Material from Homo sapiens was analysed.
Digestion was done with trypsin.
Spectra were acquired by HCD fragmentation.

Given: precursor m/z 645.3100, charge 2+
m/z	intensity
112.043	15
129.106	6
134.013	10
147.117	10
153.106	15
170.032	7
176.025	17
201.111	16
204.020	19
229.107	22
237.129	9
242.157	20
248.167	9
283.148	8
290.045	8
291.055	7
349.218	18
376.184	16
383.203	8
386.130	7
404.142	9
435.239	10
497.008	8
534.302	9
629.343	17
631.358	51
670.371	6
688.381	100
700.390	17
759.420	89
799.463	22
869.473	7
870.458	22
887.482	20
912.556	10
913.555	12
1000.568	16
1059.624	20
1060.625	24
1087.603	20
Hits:
1. [Acetyl]-C[Carbamidomethyl]SLQAGPGQTTK - 0.55
Measured neutral mass: 1288.605 Da
Peak labels: none